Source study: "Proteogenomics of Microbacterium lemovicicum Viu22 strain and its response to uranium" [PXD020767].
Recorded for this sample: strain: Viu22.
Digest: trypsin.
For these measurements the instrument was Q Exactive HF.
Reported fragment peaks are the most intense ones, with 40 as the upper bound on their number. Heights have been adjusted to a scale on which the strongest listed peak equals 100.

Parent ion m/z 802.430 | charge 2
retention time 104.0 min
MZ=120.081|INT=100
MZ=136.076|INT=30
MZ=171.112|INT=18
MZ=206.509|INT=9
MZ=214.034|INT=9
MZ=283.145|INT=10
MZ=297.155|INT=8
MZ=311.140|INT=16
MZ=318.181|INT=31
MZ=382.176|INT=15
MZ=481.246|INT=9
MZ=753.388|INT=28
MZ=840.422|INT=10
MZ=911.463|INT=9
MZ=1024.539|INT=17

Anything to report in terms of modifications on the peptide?
None.

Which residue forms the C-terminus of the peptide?
That is lysine (K).

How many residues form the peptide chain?
15 amino acid residues.

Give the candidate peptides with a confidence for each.
VAFYVIASPAGAYFK - confident

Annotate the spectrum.
F immonium 120.081
Y immonium 136.076
b2 171.112
int. FY-28 283.145
int. PAGA 297.155
int. FY 311.140
b3 318.181
int. AFY 382.176
b4 481.246
y7 753.388
y8 840.422
y9 911.463
y10 1024.539

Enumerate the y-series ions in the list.
y7, y8, y9 and y10.

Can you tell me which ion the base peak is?
m/z 120.081 = F immonium; the immonium ion of phenylalanine.

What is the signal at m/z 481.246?
The identity of the m/z 481.246 peak is b4: the first 4 residues (VAFY), charge 1+.

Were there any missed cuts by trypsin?
Missed sites: 0.